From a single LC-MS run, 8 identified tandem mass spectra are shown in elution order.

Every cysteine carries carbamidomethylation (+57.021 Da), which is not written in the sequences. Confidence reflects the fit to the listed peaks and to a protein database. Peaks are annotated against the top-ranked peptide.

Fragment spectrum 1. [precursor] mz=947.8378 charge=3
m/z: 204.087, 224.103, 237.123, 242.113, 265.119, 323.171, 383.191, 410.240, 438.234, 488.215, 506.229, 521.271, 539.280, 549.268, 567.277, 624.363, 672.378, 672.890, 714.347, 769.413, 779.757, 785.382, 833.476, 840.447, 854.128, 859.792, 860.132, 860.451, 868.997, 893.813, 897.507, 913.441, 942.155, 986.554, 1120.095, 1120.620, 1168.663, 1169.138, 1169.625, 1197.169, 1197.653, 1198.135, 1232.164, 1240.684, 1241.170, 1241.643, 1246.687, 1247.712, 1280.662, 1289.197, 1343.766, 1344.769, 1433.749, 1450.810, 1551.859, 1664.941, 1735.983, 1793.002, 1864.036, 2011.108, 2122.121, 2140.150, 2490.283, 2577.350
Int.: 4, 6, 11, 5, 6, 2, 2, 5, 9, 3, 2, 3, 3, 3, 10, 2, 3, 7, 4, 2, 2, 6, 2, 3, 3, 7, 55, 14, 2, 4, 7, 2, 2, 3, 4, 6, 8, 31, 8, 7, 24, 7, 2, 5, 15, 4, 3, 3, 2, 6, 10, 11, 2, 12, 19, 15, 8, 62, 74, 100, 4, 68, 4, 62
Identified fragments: y10 = 986.554, y14 = 1450.810, y15 = 1551.859, y16 = 1664.941, y17 = 1735.983, y18 = 1793.002, y19 = 1864.036, y20 = 2011.108, y21 = 2140.150, y26 = 2577.350, y26++ = 1289.197, y26+++ = 859.792, b2 = 265.119, b5 = 506.229, y21-H2O = 2122.121, y25-NH3++ = 1232.164, b5-H2O = 488.215, a2 = 237.123, precursor-NH3+++ = 942.155, internal PSG-H2O = 224.103, internal PSG = 242.113, internal GPVE = 383.191, internal PSGPV = 438.234, internal PSGPVE = 567.277
Shortlist:
#1 YTPSGPVEFAGAITPNPRPVSLLASSGR | almost certain, 99%

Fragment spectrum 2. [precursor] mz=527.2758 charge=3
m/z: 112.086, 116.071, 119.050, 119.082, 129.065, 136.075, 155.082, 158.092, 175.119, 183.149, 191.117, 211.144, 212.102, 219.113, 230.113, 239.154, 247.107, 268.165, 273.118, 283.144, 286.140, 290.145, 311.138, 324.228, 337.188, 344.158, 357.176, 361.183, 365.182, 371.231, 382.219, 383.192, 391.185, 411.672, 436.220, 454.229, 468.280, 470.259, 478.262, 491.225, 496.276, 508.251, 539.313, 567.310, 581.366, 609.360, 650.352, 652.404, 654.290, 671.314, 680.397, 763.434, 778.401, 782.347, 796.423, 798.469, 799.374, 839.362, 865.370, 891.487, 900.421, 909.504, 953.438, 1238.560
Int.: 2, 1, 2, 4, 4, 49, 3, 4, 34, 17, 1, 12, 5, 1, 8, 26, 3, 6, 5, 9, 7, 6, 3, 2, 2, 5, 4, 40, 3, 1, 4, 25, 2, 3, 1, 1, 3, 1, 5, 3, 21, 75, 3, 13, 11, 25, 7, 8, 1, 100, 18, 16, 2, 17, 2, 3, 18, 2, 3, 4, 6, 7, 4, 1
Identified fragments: y1 = 175.119, y2 = 290.145, y3 = 361.183, y4 = 508.251, y5 = 671.314, y6 = 799.374, y7 = 900.421, b2 = 211.144, b3 = 324.228, b5 = 496.276, b6 = 609.360, b7 = 680.397, b9 = 909.504, y1-NH3 = 158.092, y2-NH3 = 273.118, y3-NH3 = 344.158, y4-NH3 = 491.225, y5-NH3 = 654.290, y6-NH3 = 782.347, y6-H2O++ = 391.185, b5-H2O = 478.262, b8-H2O = 763.434, b9-H2O = 891.487, a2 = 183.149, a5 = 468.280, a6 = 581.366, a7 = 652.404, internal FA-CO = 191.117, internal TQ-H2O = 212.102, internal FA = 219.113, internal TQ = 230.113, internal PIG = 268.165, internal YF-CO = 283.144, internal IGD = 286.140, internal YF = 311.138, internal GDLA = 357.176, internal PIGD = 383.192, internal PIGDLA = 567.310, R-NH3 immonium = 112.086, Y immonium = 136.075
Shortlist:
#1 LPIGDLATQYFADR | almost certain, 99%

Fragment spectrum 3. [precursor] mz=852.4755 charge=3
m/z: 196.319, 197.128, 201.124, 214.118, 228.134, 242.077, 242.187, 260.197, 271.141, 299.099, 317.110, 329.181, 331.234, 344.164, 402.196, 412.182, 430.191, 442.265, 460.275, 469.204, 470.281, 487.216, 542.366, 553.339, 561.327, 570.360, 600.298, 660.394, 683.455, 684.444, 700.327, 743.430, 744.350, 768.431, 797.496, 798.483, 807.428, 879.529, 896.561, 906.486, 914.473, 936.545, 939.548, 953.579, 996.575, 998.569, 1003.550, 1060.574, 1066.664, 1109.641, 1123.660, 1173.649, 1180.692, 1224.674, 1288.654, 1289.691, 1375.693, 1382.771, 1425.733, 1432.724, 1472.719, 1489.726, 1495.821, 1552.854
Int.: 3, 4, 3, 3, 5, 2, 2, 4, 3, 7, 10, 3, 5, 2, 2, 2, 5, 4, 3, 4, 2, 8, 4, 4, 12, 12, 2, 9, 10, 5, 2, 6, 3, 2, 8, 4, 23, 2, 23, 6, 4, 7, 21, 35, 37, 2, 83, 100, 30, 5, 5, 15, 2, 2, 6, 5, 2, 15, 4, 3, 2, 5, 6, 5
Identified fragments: y2 = 260.197, y3 = 331.234, y4 = 460.275, y5 = 561.327, y6 = 660.394, y7 = 807.428, y8 = 906.486, y9 = 1003.550, y10 = 1060.574, y11 = 1173.649, y13 = 1375.693, y14 = 1432.724, b2 = 242.187, b5 = 570.360, b6 = 683.455, b7 = 797.496, b8 = 896.561, b9 = 953.579, b10 = 1066.664, b12 = 1180.692, b14 = 1382.771, b15 = 1495.821, b16 = 1552.854, y4-H2O = 442.265, y7-CH4SO = 743.430, y9-CH4SO = 939.548, y10-CH4SO = 996.575, y15-NH3 = 1472.719, b5-NH3 = 553.339, b8-NH3 = 879.529, b9-NH3 = 936.545, b16-NH3++ = 768.431, a5 = 542.366, internal PV = 197.128, internal VT = 201.124, internal NV = 214.118, internal NI = 228.134, internal NVG = 271.141, internal GGSD = 317.110, internal LTN = 329.181, internal PVM(ox) = 344.164
Shortlist:
#1 KLTNIINVGIGGSDLGPVM(ox)VTEALK | almost certain, 99%

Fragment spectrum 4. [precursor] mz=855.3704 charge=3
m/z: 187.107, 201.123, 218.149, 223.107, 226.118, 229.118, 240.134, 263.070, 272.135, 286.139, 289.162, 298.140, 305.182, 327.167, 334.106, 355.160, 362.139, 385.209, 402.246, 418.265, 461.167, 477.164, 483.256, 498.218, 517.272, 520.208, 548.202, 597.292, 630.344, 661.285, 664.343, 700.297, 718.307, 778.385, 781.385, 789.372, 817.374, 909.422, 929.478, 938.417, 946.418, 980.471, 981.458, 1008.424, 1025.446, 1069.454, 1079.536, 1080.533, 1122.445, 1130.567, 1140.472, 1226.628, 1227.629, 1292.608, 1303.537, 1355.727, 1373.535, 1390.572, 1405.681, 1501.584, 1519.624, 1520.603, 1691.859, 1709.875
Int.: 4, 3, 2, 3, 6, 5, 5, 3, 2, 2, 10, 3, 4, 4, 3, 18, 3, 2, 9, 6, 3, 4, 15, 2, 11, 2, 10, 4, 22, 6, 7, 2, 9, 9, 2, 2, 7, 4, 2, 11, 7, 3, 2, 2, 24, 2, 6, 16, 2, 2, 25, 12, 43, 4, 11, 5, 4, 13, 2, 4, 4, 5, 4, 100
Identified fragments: y2 = 289.162, y3 = 402.246, y4 = 517.272, y5 = 664.343, y6 = 778.385, y7 = 938.417, y8 = 1025.446, y9 = 1140.472, y10 = 1303.537, y11 = 1390.572, y12 = 1519.624, b3 = 362.139, b4 = 477.164, b5 = 548.202, b6 = 661.285, b7 = 718.307, b8 = 817.374, b9 = 946.418, y2-NH3 = 272.135, y8-NH3 = 1008.424, y11-NH3 = 1373.535, b3-CH4SO = 298.140, b6-CH4SO = 597.292, b7-H2O = 700.297, a2 = 187.107, a5 = 520.208, internal GVE = 286.139, internal M(ox)DA = 334.106, internal GVEV = 385.209
Shortlist:
#1 DVM(ox)DALGVEVESYDSCNFDINR | almost certain, 99%

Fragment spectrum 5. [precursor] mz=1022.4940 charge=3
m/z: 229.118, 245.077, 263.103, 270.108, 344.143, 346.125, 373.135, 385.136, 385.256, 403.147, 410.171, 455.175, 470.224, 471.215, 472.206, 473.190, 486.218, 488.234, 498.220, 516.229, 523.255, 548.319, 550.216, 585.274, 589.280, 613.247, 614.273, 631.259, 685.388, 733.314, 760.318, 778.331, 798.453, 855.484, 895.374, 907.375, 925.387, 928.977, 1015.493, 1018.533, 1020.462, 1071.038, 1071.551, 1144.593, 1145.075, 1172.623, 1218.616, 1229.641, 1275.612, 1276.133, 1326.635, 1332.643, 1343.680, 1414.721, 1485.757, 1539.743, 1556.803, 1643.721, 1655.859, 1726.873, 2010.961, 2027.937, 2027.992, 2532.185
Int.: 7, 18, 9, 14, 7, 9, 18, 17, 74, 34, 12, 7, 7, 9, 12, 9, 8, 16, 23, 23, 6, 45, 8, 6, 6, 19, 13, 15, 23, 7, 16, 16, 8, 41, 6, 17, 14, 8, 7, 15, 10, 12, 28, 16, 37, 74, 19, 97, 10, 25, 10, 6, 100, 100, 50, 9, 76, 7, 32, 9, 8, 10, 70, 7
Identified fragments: y3 = 385.256, y4 = 548.319, y5 = 685.388, y6 = 798.453, y7 = 855.484, y8 = 1018.533, y10 = 1172.623, y11 = 1229.641, y12 = 1343.680, y13 = 1414.721, y14 = 1485.757, y15 = 1556.803, y16 = 1655.859, y17 = 1726.873, y20 = 2027.992, y21++ = 1071.038, y22++ = 1144.593, y24++ = 1275.612, b4 = 403.147, b5 = 516.229, b6 = 631.259, b7 = 778.331, b8 = 925.387, y12-NH3 = 1326.635, y15-NH3 = 1539.743, y20-NH3 = 2010.961, y24-H2O = 2532.185, b3-H2O = 270.108, b4-H2O = 385.136, b5-H2O = 498.220, b6-H2O = 613.247, b7-H2O = 760.318, b8-H2O = 907.375, b9-H2O = 1020.462, a5 = 488.234, internal DL = 229.118, internal ED = 245.077, internal DF = 263.103, internal DLD = 344.143, internal TED = 346.125, internal GDEA = 373.135, internal DFF = 410.171, internal EDLD = 473.190, internal LDFF = 523.255
Shortlist:
#1 GTEDLDFFIGDEAVAAANGPGYGLHYPIR | almost certain, 99%

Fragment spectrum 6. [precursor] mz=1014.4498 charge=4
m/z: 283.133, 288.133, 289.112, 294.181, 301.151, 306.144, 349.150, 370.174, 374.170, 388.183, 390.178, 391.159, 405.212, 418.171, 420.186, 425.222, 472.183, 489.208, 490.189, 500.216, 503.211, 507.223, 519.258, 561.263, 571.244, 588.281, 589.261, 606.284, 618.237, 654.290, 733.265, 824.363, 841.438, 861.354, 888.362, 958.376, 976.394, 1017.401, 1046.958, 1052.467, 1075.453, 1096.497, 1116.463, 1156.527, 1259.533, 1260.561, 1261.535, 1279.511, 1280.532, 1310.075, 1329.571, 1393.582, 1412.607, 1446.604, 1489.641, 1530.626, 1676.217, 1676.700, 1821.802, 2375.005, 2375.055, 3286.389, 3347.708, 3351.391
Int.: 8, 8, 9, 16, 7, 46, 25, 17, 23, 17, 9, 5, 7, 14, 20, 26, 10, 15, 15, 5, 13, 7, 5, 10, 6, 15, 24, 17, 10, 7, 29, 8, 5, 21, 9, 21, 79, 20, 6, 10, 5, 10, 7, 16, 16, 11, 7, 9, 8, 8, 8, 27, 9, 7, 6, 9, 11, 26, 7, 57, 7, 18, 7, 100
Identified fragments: y2 = 294.181, y3 = 425.222, y5 = 654.290, y7 = 888.362, y8 = 1017.401, y9 = 1116.463, y10 = 1279.511, y11 = 1393.582, y12 = 1530.626, y19 = 2375.055, b3 = 301.151, b4 = 388.183, b6 = 606.284, y7-CH4SO = 824.363, y9-CH4SO = 1052.467, y10-H2O = 1261.535, y11-CH4SO = 1329.571, b4-H2O = 370.174, b6-H2O = 588.281, b6-NH3 = 589.261, internal SFA-H2O = 288.133, internal SNS = 289.112, internal SFA = 306.144, internal NSF = 349.150, internal PFE = 374.170, internal SFAV = 405.212, internal NSFA = 420.186, internal PFEE = 503.211, internal PFEED = 618.237, internal PFEEDD = 733.265
Shortlist:
#1 VSNSFAVPFEEDDKDPSVWFLDHNYVESM(ox)NDMFK | highly likely, 90%

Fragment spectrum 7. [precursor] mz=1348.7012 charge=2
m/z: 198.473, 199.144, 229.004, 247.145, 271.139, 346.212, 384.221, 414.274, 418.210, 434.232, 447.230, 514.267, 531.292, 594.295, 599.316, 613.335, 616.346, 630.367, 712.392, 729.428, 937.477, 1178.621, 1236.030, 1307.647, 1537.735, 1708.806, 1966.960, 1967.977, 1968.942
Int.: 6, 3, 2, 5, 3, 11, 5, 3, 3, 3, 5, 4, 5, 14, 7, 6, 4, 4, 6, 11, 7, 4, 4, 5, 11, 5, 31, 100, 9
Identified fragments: y5 = 447.230, y6 = 594.295, y9 = 937.477, y11 = 1178.621, y12 = 1307.647, y14 = 1537.735, y18 = 1967.977, b2 = 199.144, b3 = 346.212, b6 = 616.346, b7 = 729.428, b6-NH3 = 599.316, b7-NH3 = 712.392, internal VF = 247.145, internal VGN = 271.139, internal VGNI = 384.221, internal FVGN = 418.210
Shortlist:
#1 VVFVGNIPYGLTEEQITEIFSGAGR | highly likely, 90%

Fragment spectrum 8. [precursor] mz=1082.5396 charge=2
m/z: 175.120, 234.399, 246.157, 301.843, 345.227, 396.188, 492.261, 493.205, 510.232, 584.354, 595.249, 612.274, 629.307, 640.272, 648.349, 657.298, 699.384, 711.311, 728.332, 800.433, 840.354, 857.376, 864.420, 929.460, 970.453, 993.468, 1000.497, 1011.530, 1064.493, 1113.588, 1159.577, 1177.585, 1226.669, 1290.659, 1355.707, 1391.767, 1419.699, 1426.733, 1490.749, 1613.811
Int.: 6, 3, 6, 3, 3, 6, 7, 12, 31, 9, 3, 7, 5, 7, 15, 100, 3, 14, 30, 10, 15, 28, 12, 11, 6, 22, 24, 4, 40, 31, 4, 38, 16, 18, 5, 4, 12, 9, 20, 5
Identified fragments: y1 = 175.120, y2 = 246.157, y3 = 345.227, y4 = 492.261, y6 = 648.349, y8 = 864.420, y9 = 993.468, y10 = 1064.493, y11 = 1177.585, y12 = 1290.659, y13 = 1419.699, y14 = 1490.749, y6-CH4SO = 584.354, y11-CH4SO = 1113.588, y11-H2O = 1159.577, y12-CH4SO = 1226.669, y13-CH4SO = 1355.707, b4-NH3 = 396.188, b5-NH3 = 510.232, b6-NH3 = 657.298, b7-NH3 = 728.332, b8-NH3 = 857.376, b9-NH3 = 970.453
Shortlist:
#1 QGLNNFAEILAETDGVM(ox)VAR | almost certain, 99%

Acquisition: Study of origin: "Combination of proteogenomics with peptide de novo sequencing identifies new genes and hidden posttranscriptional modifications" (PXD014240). The sample was taken from Sordaria macrospora. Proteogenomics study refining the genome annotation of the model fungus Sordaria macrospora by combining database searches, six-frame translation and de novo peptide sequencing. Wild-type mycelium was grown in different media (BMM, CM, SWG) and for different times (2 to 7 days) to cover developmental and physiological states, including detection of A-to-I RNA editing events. Sample conditions: strain: R19027 (wild type); genotype: wild type; genome: PRJNA391581; material: mycelium; time: 7 days; medium: BMM liquid medium; method: trypsin digestion, pH 8. For digestion, trypsin was used.